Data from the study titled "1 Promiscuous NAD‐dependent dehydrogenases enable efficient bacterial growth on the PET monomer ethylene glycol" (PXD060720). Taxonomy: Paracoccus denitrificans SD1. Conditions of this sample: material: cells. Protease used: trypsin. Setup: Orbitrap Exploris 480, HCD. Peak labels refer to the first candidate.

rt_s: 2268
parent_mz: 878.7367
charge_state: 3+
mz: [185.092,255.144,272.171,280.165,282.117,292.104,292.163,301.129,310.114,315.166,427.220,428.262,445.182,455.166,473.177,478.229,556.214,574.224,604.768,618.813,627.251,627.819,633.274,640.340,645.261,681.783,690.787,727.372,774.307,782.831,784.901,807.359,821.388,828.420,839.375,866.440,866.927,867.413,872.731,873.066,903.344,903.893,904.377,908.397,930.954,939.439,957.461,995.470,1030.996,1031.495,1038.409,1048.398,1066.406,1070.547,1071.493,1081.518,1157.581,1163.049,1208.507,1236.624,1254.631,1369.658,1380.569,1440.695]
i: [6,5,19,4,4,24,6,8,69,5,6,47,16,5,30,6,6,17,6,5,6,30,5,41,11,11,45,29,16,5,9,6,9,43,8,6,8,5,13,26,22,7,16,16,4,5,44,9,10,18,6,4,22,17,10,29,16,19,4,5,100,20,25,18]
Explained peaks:
y2 +PR 272.171
y4 +GV 428.262
y6 +PD 640.340
y7 +S 727.372
y8 +T 828.420
y9 +E 957.461
y10 +L 1070.547
y11 +S 1157.581
y12 +P 1254.631
y12 2+ 627.819
y13 +D 1369.658
y14 +A 1440.695
y15 2+ +K 784.901
y17 2+ +EY 930.954
y18 2+ +E 995.470
y19 2+ +A 1030.996
y20 2+ +T 1081.518
y21 2+ +Y 1163.049
y22 3+ +H 821.388
b3 +GDH 310.114
b4 +Y 473.177
b5 +T 574.224
b6 +A 645.261
b7 +E 774.307
b8 +E 903.344
b9 +Y 1066.406
b11 2+ +KA 633.274
b12 +D 1380.569
b12 2+ 690.787
b14 2+ +PS 782.831
b15 2+ +L 839.375
b16 2+ +E 903.893
y2-NH3 255.144
y12-H2O 1236.624
y12-H2O 2+ 618.813
b3-H2O 292.104
b4-H2O 455.166
b5-H2O 556.214
b6-H2O 627.251
b9-H2O 1048.398
b12-H2O 2+ 681.783
a3 282.117
a4 445.182
a9 1038.409
precursor-H2O 3+ 872.731
precursor-NH3 3+ 873.066
int(PS) 185.092
int(YK) 292.163
int(HY) 301.129
int(KAD) 315.166
int(PSLE) 427.220
int(YKAD) 478.229
y19 2+ iso1 1031.495
Sequence: GDHYTAEEYKADPSLETSPDGVPR (almost certain, 99%)
PTMs: none | Theoretical neutral mass: 2633.1882 Da | Precursor error: +0.0 ppm | Explained intensity: 92% | Bonds covered: 19 of 23 | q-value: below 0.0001 | Order not shown by the fragments: G1-D2, P19-D20, G21-V22, P23-R24